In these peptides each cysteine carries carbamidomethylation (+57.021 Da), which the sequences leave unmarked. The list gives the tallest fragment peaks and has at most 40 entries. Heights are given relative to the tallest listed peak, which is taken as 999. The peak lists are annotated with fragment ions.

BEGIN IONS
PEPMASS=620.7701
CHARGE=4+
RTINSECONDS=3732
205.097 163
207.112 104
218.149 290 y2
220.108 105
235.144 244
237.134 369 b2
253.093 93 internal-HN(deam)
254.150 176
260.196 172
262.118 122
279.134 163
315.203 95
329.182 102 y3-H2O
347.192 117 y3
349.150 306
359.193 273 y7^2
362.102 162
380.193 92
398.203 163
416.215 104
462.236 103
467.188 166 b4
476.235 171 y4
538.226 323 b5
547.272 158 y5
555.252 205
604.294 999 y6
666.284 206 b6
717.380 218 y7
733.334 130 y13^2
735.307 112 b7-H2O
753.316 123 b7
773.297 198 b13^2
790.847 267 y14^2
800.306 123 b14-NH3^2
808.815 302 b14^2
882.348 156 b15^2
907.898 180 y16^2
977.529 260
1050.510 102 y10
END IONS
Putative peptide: VHN(deam)DAQSFDYDHDAFLGAEEAK
Confidence: 95%
Molecular formula: C108H150N28O40; Calculated monoisotopic mass: 2479.0564 Da; Taxon: Homo sapiens

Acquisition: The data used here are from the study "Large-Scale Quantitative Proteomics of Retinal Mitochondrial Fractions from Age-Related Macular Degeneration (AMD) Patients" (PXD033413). The sample was sourced from Homo sapiens. Conditions of this sample: material: retinal pigment epithelium, organelle-enriched fraction; clinical group: no AMD (Minnesota Grading System stage 1). The digest was prepared with trypsin. MS instrument: Orbitrap Fusion Lumos.